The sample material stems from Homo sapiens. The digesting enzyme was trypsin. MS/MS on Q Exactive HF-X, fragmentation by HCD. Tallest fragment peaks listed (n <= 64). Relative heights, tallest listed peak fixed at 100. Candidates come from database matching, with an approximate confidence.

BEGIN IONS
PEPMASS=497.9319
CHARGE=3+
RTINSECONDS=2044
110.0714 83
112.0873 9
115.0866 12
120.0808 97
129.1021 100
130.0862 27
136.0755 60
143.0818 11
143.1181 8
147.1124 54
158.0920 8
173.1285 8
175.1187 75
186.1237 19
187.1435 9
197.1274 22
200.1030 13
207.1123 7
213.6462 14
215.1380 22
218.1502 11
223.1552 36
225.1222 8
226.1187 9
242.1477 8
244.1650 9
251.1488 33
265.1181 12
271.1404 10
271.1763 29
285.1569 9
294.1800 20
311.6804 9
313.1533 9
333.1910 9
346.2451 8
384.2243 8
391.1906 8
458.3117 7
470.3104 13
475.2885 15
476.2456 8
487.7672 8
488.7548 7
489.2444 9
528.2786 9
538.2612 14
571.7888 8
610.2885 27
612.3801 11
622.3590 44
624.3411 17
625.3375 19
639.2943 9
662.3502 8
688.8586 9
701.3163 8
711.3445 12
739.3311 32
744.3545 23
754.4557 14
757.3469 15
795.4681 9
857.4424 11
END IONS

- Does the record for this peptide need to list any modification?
  No, none to report.

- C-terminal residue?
  K (lysine).

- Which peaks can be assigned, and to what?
  147.1124 (y1 +K), 218.1502 (y2 +A), 346.2451 (y3 +K), 475.2885 (y4 +E), 622.3590 (y5 +F), 311.6804 (y5++), 625.3375 (y10++), 757.3469 (b6), 129.1021 (y1-H2O), 130.0862 (y1-NH3), 225.1222 (b2-H2O), 610.2885 (b5-H2O), 739.3311 (b6-H2O), 215.1380 (a2), 112.0873 (immonium R-NH3), 120.0808 (immonium F)

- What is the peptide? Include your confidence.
  ELDRNELFEKAK
Chance of being right: 99%
Alternative assignments: n/a
Another precursor seems to contribute: HLTDAYFK [z=2] - 251.1488 (b2), 294.1800 (y2), 528.2786 (y4), 538.2612 (b5), 744.3545 (y6), 857.4424 (y7)